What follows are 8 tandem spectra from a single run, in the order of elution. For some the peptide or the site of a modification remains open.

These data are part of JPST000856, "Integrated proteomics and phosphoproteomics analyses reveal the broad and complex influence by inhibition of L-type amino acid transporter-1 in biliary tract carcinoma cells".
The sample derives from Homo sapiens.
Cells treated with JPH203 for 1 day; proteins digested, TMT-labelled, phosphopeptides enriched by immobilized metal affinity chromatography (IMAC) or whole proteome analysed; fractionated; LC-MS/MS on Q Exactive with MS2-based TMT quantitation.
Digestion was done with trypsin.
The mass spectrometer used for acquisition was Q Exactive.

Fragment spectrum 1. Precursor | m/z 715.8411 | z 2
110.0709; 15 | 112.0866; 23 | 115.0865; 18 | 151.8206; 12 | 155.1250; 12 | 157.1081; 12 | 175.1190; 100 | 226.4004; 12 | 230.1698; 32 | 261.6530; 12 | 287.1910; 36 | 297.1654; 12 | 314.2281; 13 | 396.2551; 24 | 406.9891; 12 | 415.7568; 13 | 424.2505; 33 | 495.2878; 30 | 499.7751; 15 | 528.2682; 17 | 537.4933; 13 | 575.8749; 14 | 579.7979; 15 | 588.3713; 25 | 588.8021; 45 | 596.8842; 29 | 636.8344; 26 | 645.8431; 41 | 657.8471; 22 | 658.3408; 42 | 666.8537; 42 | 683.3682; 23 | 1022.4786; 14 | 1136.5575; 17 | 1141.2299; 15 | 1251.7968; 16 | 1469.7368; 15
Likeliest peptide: (tmt)-GHASTSS(ph)YRR (0.50) / (tmt)-GHASTS(ph)SYRR (0.35) / (tmt)-GHAS(ph)TSSYRR (0.10) / (tmt)-GHAST(ph)SSYRR (0.05)
Fragment assignments (best match):
110.0709; 15 = immonium H | 112.0866; 23 = immonium R-NH3 | 115.0865; 18 = ? | 151.8206; 12 = ? | 155.1250; 12 = ? | 157.1081; 12 = y1-H2O | 175.1190; 100 = y1 | 226.4004; 12 = ? | 230.1698; 32 = intact tag | 261.6530; 12 = ? | 287.1910; 36 = b1 | 297.1654; 12 = ? | 314.2281; 13 = ? | 396.2551; 24 = a2 | 406.9891; 12 = ? | 415.7568; 13 = ? | 424.2505; 33 = b2 | 495.2878; 30 = b3 | 499.7751; 15 = ? | 528.2682; 17 = ? | 537.4933; 13 = ? | 575.8749; 14 = ? | 579.7979; 15 = b9-H3PO4++ | 588.3713; 25 = ? | 588.8021; 45 = ? | 596.8842; 29 = ? | 636.8344; 26 = ? | 645.8431; 41 = ? | 657.8471; 22 = ? | 658.3408; 42 = ? | 666.8537; 42 = parent-H3PO4++ | 683.3682; 23 = b5 | 1022.4786; 14 = ? | 1136.5575; 17 = ? | 1141.2299; 15 = ? | 1251.7968; 16 = ? | 1469.7368; 15 = ?

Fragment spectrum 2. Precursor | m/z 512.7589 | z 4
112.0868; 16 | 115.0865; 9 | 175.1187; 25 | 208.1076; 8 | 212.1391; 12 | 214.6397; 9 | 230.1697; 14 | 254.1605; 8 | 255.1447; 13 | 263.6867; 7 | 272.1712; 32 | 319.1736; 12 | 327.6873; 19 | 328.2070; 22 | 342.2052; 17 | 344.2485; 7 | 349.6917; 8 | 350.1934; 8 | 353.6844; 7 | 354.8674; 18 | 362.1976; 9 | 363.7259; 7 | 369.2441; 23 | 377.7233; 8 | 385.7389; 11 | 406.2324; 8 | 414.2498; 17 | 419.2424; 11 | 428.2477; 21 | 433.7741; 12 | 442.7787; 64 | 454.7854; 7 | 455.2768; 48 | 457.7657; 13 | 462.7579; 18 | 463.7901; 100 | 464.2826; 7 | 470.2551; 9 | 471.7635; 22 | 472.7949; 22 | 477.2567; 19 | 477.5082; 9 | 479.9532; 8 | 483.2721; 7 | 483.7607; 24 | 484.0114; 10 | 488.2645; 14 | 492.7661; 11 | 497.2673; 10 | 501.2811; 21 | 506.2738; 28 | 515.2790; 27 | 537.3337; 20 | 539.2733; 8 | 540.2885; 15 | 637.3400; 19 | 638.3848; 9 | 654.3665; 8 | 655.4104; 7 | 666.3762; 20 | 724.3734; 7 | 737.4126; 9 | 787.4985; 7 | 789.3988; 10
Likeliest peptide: (tmt)-RPAEATSS(ph)PTSPERPR (0.65) / (tmt)-RPAEATS(ph)SPTSPERPR (0.15) / (tmt)-RPAEATSSPTS(ph)PERPR (0.10) / (tmt)-RPAEAT(ph)SSPTSPERPR (0.05)
Fragment assignments (best match):
112.0868; 16 = immonium R-NH3 | 115.0865; 9 = ? | 175.1187; 25 = y1 | 208.1076; 8 = ? | 212.1391; 12 = ? | 214.6397; 9 = y3++ | 230.1697; 14 = intact tag | 254.1605; 8 = y2-H2O | 255.1447; 13 = y2-NH3 | 263.6867; 7 = ? | 272.1712; 32 = y2 | 319.1736; 12 = y5-NH3++ | 327.6873; 19 = y5++ | 328.2070; 22 = ? | 342.2052; 17 = b4++ | 344.2485; 7 = ? | 349.6917; 8 = ? | 350.1934; 8 = ? | 353.6844; 7 = ? | 354.8674; 18 = ? | 362.1976; 9 = y6-H2O++ | 363.7259; 7 = ? | 369.2441; 23 = ? | 377.7233; 8 = b5++ | 385.7389; 11 = ? | 406.2324; 8 = ? | 414.2498; 17 = ? | 419.2424; 11 = b6-H2O++ | 428.2477; 21 = b6++ | 433.7741; 12 = ? | 442.7787; 64 = ? | 454.7854; 7 = ? | 455.2768; 48 = ? | 457.7657; 13 = ? | 462.7579; 18 = b7-H2O++ | 463.7901; 100 = ? | 464.2826; 7 = ? | 470.2551; 9 = y8++ | 471.7635; 22 = b7++ | 472.7949; 22 = ? | 477.2567; 19 = ? | 477.5082; 9 = ? | 479.9532; 8 = ? | 483.2721; 7 = ? | 483.7607; 24 = ? | 484.0114; 10 = ? | 488.2645; 14 = parent-H3PO4++++ | 492.7661; 11 = ? | 497.2673; 10 = ? | 501.2811; 21 = ? | 506.2738; 28 = b8-H3PO4++ | 515.2790; 27 = ? | 537.3337; 20 = b3-NH3 | 539.2733; 8 = ? | 540.2885; 15 = y4-NH3 | 637.3400; 19 = y5-NH3 | 638.3848; 9 = ? | 654.3665; 8 = y5 | 655.4104; 7 = ? | 666.3762; 20 = b4-NH3 | 724.3734; 7 = y6-NH3 | 737.4126; 9 = b5-NH3 | 787.4985; 7 = ? | 789.3988; 10 = ?

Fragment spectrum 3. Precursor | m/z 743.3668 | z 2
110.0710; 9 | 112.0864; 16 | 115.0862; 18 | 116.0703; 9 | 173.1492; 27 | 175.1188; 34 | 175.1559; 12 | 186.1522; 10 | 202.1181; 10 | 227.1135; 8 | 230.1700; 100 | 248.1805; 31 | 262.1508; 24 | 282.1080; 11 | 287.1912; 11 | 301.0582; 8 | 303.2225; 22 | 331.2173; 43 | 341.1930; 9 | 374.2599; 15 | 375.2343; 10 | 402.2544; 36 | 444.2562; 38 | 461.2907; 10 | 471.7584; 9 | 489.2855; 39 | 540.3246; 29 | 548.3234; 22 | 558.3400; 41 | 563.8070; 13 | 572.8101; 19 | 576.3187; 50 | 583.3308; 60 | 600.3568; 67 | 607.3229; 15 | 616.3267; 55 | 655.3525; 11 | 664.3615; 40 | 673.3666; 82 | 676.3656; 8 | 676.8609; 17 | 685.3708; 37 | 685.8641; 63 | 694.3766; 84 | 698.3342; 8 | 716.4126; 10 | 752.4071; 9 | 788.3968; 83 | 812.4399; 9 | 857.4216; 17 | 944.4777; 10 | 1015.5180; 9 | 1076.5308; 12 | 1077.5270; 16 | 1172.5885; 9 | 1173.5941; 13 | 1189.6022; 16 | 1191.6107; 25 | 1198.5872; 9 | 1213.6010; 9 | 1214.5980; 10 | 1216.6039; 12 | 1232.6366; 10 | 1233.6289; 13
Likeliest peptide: (tmt)-TASSPDS(ph)LRSR (0.60) / (tmt)-TASSPDSLRS(ph)R (0.35)
Fragment assignments (best match):
110.0710; 9 = ? | 112.0864; 16 = immonium R-NH3 | 115.0862; 18 = ? | 116.0703; 9 = ? | 173.1492; 27 = ? | 175.1188; 34 = y1 | 175.1559; 12 = ? | 186.1522; 10 = ? | 202.1181; 10 = ? | 227.1135; 8 = ? | 230.1700; 100 = intact tag | 248.1805; 31 = ? | 262.1508; 24 = y2 | 282.1080; 11 = ? | 287.1912; 11 = ? | 301.0582; 8 = ? | 303.2225; 22 = a1 | 331.2173; 43 = b1 | 341.1930; 9 = ? | 374.2599; 15 = a2 | 375.2343; 10 = ? | 402.2544; 36 = b2 | 444.2562; 38 = ? | 461.2907; 10 = a3 | 471.7584; 9 = ? | 489.2855; 39 = b3 | 540.3246; 29 = ? | 548.3234; 22 = a4 | 558.3400; 41 = ? | 563.8070; 13 = b9-H3PO4++ | 572.8101; 19 = ? | 576.3187; 50 = b4 | 583.3308; 60 = ? | 600.3568; 67 = y5-H3PO4 | 607.3229; 15 = b10-H3PO4++ | 616.3267; 55 = ? | 655.3525; 11 = ? | 664.3615; 40 = ? | 673.3666; 82 = b5 | 676.3656; 8 = ? | 676.8609; 17 = ? | 685.3708; 37 = ? | 685.8641; 63 = ? | 694.3766; 84 = parent-H3PO4++ | 698.3342; 8 = y5 | 716.4126; 10 = ? | 752.4071; 9 = ? | 788.3968; 83 = b6 | 812.4399; 9 = y7-H3PO4 | 857.4216; 17 = b7-H3PO4 | 944.4777; 10 = ? | 1015.5180; 9 = ? | 1076.5308; 12 = ? | 1077.5270; 16 = ? | 1172.5885; 9 = ? | 1173.5941; 13 = ? | 1189.6022; 16 = ? | 1191.6107; 25 = ? | 1198.5872; 9 = ? | 1213.6010; 9 = ? | 1214.5980; 10 = ? | 1216.6039; 12 = ? | 1232.6366; 10 = ? | 1233.6289; 13 = ?

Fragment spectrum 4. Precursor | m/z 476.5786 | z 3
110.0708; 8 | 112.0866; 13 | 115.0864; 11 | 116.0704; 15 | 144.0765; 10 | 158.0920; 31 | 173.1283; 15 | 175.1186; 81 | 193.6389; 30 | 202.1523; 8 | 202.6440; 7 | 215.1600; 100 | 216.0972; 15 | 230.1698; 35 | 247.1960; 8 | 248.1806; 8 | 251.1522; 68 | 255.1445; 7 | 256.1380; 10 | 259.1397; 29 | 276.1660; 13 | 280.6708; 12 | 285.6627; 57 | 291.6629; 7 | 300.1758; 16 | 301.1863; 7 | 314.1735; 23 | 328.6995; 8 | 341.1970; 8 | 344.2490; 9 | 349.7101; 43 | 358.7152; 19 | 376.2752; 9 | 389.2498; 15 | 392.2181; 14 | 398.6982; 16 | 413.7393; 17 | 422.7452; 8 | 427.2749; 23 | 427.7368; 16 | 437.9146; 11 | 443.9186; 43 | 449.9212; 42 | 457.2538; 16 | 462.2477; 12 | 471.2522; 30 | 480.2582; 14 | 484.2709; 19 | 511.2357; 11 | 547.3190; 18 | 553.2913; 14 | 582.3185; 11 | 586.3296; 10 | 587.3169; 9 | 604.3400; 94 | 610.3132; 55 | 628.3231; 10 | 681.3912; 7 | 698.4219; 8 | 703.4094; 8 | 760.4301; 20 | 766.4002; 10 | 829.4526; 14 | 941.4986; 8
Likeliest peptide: (tmt)-RDS(ph)GVGASLTR (0.99)
Fragment assignments:
110.0708; 8 = ? | 112.0866; 13 = immonium R-NH3 | 115.0864; 11 = ? | 116.0704; 15 = ? | 144.0765; 10 = ? | 158.0920; 31 = y1-NH3 | 173.1283; 15 = ? | 175.1186; 81 = y1 | 193.6389; 30 = b1++ | 202.1523; 8 = ? | 202.6440; 7 = ? | 215.1600; 100 = ? | 216.0972; 15 = int GAS | 230.1698; 35 = intact tag | 247.1960; 8 = ? | 248.1806; 8 = ? | 251.1522; 68 = b2++ | 255.1445; 7 = ? | 256.1380; 10 = ? | 259.1397; 29 = y2-NH3 | 276.1660; 13 = y2 | 280.6708; 12 = ? | 285.6627; 57 = b3-H3PO4++ | 291.6629; 7 = ? | 300.1758; 16 = ? | 301.1863; 7 = ? | 314.1735; 23 = b4-H3PO4++ | 328.6995; 8 = ? | 341.1970; 8 = ? | 344.2490; 9 = ? | 349.7101; 43 = ? | 358.7152; 19 = ? | 376.2752; 9 = ? | 389.2498; 15 = y3 | 392.2181; 14 = b6-H3PO4++ | 398.6982; 16 = ? | 413.7393; 17 = ? | 422.7452; 8 = ? | 427.2749; 23 = ? | 427.7368; 16 = b7-H3PO4++ | 437.9146; 11 = ? | 443.9186; 43 = parent-H3PO4+++ | 449.9212; 42 = ? | 457.2538; 16 = ? | 462.2477; 12 = ? | 471.2522; 30 = b8-H3PO4++ | 480.2582; 14 = ? | 484.2709; 19 = b2-NH3 | 511.2357; 11 = b8-H2O++ | 547.3190; 18 = y5 | 553.2913; 14 = ? | 582.3185; 11 = ? | 586.3296; 10 = y6-H2O | 587.3169; 9 = y6-NH3 | 604.3400; 94 = y6 | 610.3132; 55 = ? | 628.3231; 10 = ? | 681.3912; 7 = ? | 698.4219; 8 = ? | 703.4094; 8 = y7 | 760.4301; 20 = y8 | 766.4002; 10 = ? | 829.4526; 14 = y9-H3PO4 | 941.4986; 8 = b8-H3PO4

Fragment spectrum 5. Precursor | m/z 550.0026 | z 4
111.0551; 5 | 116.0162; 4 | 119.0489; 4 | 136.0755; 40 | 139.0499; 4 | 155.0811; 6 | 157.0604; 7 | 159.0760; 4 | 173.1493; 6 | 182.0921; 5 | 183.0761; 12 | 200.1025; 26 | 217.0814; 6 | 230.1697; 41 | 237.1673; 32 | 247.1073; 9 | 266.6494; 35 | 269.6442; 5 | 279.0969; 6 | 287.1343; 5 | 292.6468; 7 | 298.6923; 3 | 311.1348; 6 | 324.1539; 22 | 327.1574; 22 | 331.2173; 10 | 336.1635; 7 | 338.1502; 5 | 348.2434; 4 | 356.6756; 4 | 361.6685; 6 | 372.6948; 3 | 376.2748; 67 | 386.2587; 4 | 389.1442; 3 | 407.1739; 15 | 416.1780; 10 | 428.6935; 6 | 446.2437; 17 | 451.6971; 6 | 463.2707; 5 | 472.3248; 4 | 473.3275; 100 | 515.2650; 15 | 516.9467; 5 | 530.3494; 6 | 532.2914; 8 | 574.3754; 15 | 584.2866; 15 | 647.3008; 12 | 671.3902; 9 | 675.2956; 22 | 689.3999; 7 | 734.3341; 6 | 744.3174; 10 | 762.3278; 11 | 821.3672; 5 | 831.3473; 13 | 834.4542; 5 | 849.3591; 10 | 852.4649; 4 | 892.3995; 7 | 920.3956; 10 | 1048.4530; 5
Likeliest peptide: (tmt)-TDS(ph)C(cam)SSAQAQYDTPK(tmt) (0.95)
Fragment assignments:
111.0551; 5 = ? | 116.0162; 4 = ? | 119.0489; 4 = ? | 136.0755; 40 = immonium Y | 139.0499; 4 = ? | 155.0811; 6 = ? | 157.0604; 7 = ? | 159.0760; 4 = int SA | 173.1493; 6 = ? | 182.0921; 5 = ? | 183.0761; 12 = ? | 200.1025; 26 = int AQ | 217.0814; 6 = int DT | 230.1697; 41 = intact tag | 237.1673; 32 = y2++ | 247.1073; 9 = ? | 266.6494; 35 = ? | 269.6442; 5 = ? | 279.0969; 6 = int YD | 287.1343; 5 = int SAQ | 292.6468; 7 = ? | 298.6923; 3 = ? | 311.1348; 6 = ? | 324.1539; 22 = ? | 327.1574; 22 = ? | 331.2173; 10 = b1 | 336.1635; 7 = ? | 338.1502; 5 = ? | 348.2434; 4 = ? | 356.6756; 4 = ? | 361.6685; 6 = ? | 372.6948; 3 = ? | 376.2748; 67 = y1 | 386.2587; 4 = ? | 389.1442; 3 = ? | 407.1739; 15 = ? | 416.1780; 10 = ? | 428.6935; 6 = ? | 446.2437; 17 = b2 | 451.6971; 6 = ? | 463.2707; 5 = ? | 472.3248; 4 = ? | 473.3275; 100 = y2 | 515.2650; 15 = b3-H3PO4 | 516.9467; 5 = ? | 530.3494; 6 = ? | 532.2914; 8 = ? | 574.3754; 15 = y3 | 584.2866; 15 = ? | 647.3008; 12 = ? | 671.3902; 9 = y4-H2O | 675.2956; 22 = b4-H3PO4 | 689.3999; 7 = y4 | 734.3341; 6 = ? | 744.3174; 10 = ? | 762.3278; 11 = b5-H3PO4 | 821.3672; 5 = ? | 831.3473; 13 = ? | 834.4542; 5 = y5-H2O | 849.3591; 10 = b6-H3PO4 | 852.4649; 4 = y5 | 892.3995; 7 = ? | 920.3956; 10 = b7-H3PO4 | 1048.4530; 5 = b8-H3PO4

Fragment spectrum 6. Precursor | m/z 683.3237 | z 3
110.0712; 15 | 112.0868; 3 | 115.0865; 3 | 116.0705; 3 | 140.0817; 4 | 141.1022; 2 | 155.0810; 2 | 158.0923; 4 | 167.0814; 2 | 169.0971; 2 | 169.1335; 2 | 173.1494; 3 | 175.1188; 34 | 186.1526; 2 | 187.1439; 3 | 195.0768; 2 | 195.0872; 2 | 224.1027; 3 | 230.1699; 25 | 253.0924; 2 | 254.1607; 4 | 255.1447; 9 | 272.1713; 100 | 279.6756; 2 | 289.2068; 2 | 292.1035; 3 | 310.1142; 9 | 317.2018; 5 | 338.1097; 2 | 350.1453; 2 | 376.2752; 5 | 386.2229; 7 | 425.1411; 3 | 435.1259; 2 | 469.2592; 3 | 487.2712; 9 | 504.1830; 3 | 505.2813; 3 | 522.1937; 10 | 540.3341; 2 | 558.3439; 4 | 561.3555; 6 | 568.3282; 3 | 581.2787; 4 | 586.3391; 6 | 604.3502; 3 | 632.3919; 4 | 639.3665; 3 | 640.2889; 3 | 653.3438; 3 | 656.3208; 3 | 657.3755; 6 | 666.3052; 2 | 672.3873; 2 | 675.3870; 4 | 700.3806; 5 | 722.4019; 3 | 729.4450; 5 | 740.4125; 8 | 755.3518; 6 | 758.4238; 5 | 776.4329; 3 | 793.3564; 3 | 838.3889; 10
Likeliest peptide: (tmt)-SSTVATLQGT(ph)PDHGDPR (0.75) / (tmt)-SS(ph)TVATLQGTPDHGDPR (0.15)
Fragment assignments (best match):
110.0712; 15 = immonium H | 112.0868; 3 = immonium R-NH3 | 115.0865; 3 = ? | 116.0705; 3 = ? | 140.0817; 4 = ? | 141.1022; 2 = ? | 155.0810; 2 = ? | 158.0923; 4 = y1-NH3 | 167.0814; 2 = ? | 169.0971; 2 = ? | 169.1335; 2 = ? | 173.1494; 3 = ? | 175.1188; 34 = y1 | 186.1526; 2 = ? | 187.1439; 3 = ? | 195.0768; 2 = ? | 195.0872; 2 = int HG | 224.1027; 3 = ? | 230.1699; 25 = intact tag | 253.0924; 2 = int DH | 254.1607; 4 = y2-H2O | 255.1447; 9 = y2-NH3 | 272.1713; 100 = y2 | 279.6756; 2 = ? | 289.2068; 2 = a1 | 292.1035; 3 = ? | 310.1142; 9 = int DHG | 317.2018; 5 = b1 | 338.1097; 2 = ? | 350.1453; 2 = int PDH | 376.2752; 5 = ? | 386.2229; 7 = b2-H2O | 425.1411; 3 = int DHGD | 435.1259; 2 = ? | 469.2592; 3 = ? | 487.2712; 9 = b3-H2O | 504.1830; 3 = ? | 505.2813; 3 = b3 | 522.1937; 10 = int PDHGD | 540.3341; 2 = ? | 558.3439; 4 = ? | 561.3555; 6 = ? | 568.3282; 3 = ? | 581.2787; 4 = y5 | 586.3391; 6 = b4-H2O | 604.3502; 3 = b4 | 632.3919; 4 = ? | 639.3665; 3 = ? | 640.2889; 3 = ? | 653.3438; 3 = ? | 656.3208; 3 = ? | 657.3755; 6 = b5-H2O | 666.3052; 2 = ? | 672.3873; 2 = ? | 675.3870; 4 = b5 | 700.3806; 5 = ? | 722.4019; 3 = ? | 729.4450; 5 = ? | 740.4125; 8 = ? | 755.3518; 6 = ? | 758.4238; 5 = b6-H2O | 776.4329; 3 = b6 | 793.3564; 3 = y7 | 838.3889; 10 = ?

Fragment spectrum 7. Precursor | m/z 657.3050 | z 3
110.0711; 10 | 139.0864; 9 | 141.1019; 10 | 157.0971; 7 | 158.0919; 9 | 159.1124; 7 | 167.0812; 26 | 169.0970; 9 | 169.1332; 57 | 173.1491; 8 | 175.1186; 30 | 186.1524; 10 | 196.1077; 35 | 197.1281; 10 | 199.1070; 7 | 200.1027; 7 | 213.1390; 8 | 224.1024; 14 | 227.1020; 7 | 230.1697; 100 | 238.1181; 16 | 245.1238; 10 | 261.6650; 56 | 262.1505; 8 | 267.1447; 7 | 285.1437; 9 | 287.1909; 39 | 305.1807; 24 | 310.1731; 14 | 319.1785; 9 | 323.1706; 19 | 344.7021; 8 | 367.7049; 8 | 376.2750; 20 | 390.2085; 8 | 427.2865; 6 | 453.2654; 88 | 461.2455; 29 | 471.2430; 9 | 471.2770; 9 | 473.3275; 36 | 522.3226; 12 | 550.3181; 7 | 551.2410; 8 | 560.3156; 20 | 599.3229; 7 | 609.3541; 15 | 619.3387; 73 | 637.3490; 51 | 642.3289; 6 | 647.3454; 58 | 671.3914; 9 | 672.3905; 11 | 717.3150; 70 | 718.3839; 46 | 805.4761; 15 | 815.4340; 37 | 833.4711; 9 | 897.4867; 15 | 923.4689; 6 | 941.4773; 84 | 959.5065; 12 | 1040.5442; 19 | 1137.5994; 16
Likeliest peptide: (tmt)-GPS(ph)PSPVGS(ph)PASVAQSR (0.90) / (tmt)-GPSPS(ph)PVGS(ph)PASVAQSR (0.05)
Fragment assignments (best match):
110.0711; 10 = ? | 139.0864; 9 = ? | 141.1019; 10 = int PA-CO | 157.0971; 7 = int VG | 158.0919; 9 = y1-NH3 | 159.1124; 7 = ? | 167.0812; 26 = ? | 169.0970; 9 = int PA | 169.1332; 57 = int PV-CO | 173.1491; 8 = ? | 175.1186; 30 = y1 | 186.1524; 10 = ? | 196.1077; 35 = ? | 197.1281; 10 = int PV | 199.1070; 7 = ? | 200.1027; 7 = int AQ | 213.1390; 8 = ? | 224.1024; 14 = ? | 227.1020; 7 = ? | 230.1697; 100 = intact tag | 238.1181; 16 = ? | 245.1238; 10 = y2-NH3 | 261.6650; 56 = ? | 262.1505; 8 = y2 | 267.1447; 7 = ? | 285.1437; 9 = ? | 287.1909; 39 = b1 | 305.1807; 24 = ? | 310.1731; 14 = ? | 319.1785; 9 = ? | 323.1706; 19 = ? | 344.7021; 8 = ? | 367.7049; 8 = ? | 376.2750; 20 = ? | 390.2085; 8 = y3 | 427.2865; 6 = ? | 453.2654; 88 = b3-H3PO4 | 461.2455; 29 = y4 | 471.2430; 9 = y10-H3PO4++ | 471.2770; 9 = ? | 473.3275; 36 = ? | 522.3226; 12 = ? | 550.3181; 7 = b4-H3PO4 | 551.2410; 8 = b3 | 560.3156; 20 = y5 | 599.3229; 7 = ? | 609.3541; 15 = ? | 619.3387; 73 = ? | 637.3490; 51 = b5-H3PO4 | 642.3289; 6 = ? | 647.3454; 58 = y6 | 671.3914; 9 = ? | 672.3905; 11 = ? | 717.3150; 70 = b5-H2O | 718.3839; 46 = y7 | 805.4761; 15 = ? | 815.4340; 37 = y8 | 833.4711; 9 = b7-H3PO4 | 897.4867; 15 = ? | 923.4689; 6 = ? | 941.4773; 84 = y10-H3PO4 | 959.5065; 12 = ? | 1040.5442; 19 = y11-H3PO4 | 1137.5994; 16 = y12-H3PO4

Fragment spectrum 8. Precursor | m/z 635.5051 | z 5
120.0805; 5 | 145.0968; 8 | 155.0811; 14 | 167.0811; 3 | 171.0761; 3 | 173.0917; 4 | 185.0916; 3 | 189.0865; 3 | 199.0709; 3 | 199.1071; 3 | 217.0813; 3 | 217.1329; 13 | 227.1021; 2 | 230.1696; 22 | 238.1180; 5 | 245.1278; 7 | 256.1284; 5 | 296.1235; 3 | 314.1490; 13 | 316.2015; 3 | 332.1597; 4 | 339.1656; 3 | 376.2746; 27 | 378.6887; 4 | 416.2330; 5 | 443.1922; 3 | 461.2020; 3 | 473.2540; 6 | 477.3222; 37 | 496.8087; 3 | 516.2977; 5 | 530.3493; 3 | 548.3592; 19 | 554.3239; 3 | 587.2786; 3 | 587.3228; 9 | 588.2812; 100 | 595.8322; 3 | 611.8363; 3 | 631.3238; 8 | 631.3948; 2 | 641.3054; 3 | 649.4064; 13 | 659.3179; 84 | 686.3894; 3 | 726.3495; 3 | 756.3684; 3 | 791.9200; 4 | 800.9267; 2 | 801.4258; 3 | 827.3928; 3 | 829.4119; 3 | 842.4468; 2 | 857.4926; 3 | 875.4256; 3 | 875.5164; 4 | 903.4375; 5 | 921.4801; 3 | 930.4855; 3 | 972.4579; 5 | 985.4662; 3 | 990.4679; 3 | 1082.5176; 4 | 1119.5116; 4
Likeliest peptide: (tmt)-GEGDAPFSEPGTTSTQRPSS(ph)PETATK(tmt) (0.60) / (tmt)-GEGDAPFSEPGTTSTQRPS(ph)SPETATK(tmt) (0.15) / (tmt)-GEGDAPFSEPGTTS(ph)TQRPSSPETATK(tmt) (0.10) / (tmt)-GEGDAPFSEPGTTST(ph)QRPSSPETATK(tmt) (0.10)
Fragment assignments (best match):
120.0805; 5 = immonium F | 145.0968; 8 = int TA-CO | 155.0811; 14 = int PG | 167.0811; 3 = int PS-H2O | 171.0761; 3 = int TS-H2O | 173.0917; 4 = int TA | 185.0916; 3 = int PS | 189.0865; 3 = int TS | 199.0709; 3 = int SE-H2O | 199.1071; 3 = int EP-CO | 217.0813; 3 = int SE | 217.1329; 13 = int PF-CO | 227.1021; 2 = int EP | 230.1696; 22 = intact tag | 238.1180; 5 = int PGT-H2O | 245.1278; 7 = int PF | 256.1284; 5 = int PGT | 296.1235; 3 = ? | 314.1490; 13 = int PFS-H2O | 316.2015; 3 = y4-H2O++ | 332.1597; 4 = int PFS | 339.1656; 3 = ? | 376.2746; 27 = y1 | 378.6887; 4 = ? | 416.2330; 5 = b2 | 443.1922; 3 = ? | 461.2020; 3 = int PFSE | 473.2540; 6 = b3 | 477.3222; 37 = y2 | 496.8087; 3 = ? | 516.2977; 5 = ? | 530.3493; 3 = y3-H2O | 548.3592; 19 = y3 | 554.3239; 3 = ? | 587.2786; 3 = ? | 587.3228; 9 = ? | 588.2812; 100 = b4 | 595.8322; 3 = ? | 611.8363; 3 = ? | 631.3238; 8 = a5 | 631.3948; 2 = y4-H2O | 641.3054; 3 = b5-H2O | 649.4064; 13 = y4 | 659.3179; 84 = b5 | 686.3894; 3 = ? | 726.3495; 3 = ? | 756.3684; 3 = b6 | 791.9200; 4 = ? | 800.9267; 2 = y13-H3PO4++ | 801.4258; 3 = y13-H3PO4++ isotope | 827.3928; 3 = ? | 829.4119; 3 = ? | 842.4468; 2 = ? | 857.4926; 3 = y6-H2O | 875.4256; 3 = ? | 875.5164; 4 = ? | 903.4375; 5 = b7 | 921.4801; 3 = ? | 930.4855; 3 = y16-H3PO4++ | 972.4579; 5 = b8-H2O | 985.4662; 3 = ? | 990.4679; 3 = b8 | 1082.5176; 4 = ? | 1119.5116; 4 = b9